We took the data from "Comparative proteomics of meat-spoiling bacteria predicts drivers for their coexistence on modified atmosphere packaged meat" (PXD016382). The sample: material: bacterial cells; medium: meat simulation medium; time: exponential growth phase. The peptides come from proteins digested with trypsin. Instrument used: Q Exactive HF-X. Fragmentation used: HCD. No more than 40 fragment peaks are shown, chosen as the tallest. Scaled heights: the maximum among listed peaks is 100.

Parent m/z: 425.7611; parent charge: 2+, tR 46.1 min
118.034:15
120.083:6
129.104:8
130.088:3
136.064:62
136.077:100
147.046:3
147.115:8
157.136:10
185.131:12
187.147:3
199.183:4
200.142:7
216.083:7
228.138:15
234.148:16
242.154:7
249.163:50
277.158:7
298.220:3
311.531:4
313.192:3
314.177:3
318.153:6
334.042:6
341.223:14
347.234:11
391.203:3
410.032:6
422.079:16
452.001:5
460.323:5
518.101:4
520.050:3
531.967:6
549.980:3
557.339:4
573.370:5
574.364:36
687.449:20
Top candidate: YLNLLSK
How sure: confident
Chemical formula: C40H67N9O11 | Theoretical neutral mass: 849.4960 Da | Precursor mass error: +13.7 ppm | Intensity explained: 60% | Bond coverage: 6 of 6 | Protein match: Fructose-1,6-bisphosphatase class 3 (fbp, A0A2X0R7D9) | Precursor neutral mass: 849.508 Da | Order taken from the database: none
Fragment assignments: 147.115 = y1+ +K | 234.148 = y2+ +S | 347.234 = y3+ +L | 460.323 = y4+ +L | 574.364 = y5+ +N | 687.449 = y6+ +L | 277.158 = b2+ +YL | 391.203 = b3+ +N | 129.104 = y1-H2O+ | 130.088 = y1-NH3+ | 557.339 = y5-NH3+ | 249.163 = a2+ | 200.142 = internal-LN-CO | 228.138 = internal-LN | 341.223 = internal-LNL | 136.077 = immonium Y